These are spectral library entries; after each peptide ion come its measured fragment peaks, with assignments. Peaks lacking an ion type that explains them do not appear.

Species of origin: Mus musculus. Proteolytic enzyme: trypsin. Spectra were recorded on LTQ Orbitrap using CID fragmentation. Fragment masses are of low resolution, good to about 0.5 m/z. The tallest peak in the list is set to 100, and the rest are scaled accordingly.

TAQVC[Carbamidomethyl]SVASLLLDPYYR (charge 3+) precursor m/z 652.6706
500.46,29 b10-H2O 2+
509.43,19 b10 2+
561.43,6 y9-H2O 2+
566.02,100 b11 2+
598.27,36 y4
599.34,13 y4 isotope
613.42,7 b12-H2O 2+
622.63,63 b12 2+
713.39,74 y5
714.44,35 y5 isotope
728.55,13 b14 2+
817.40,5 b8
826.53,39 y6
827.51,23 y6 isotope
886.59,8 b9-H2O
939.62,12 y7
999.62,10 b10-H2O
1017.60,13 b10
1018.65,8 b10 isotope
Est. probability: 99%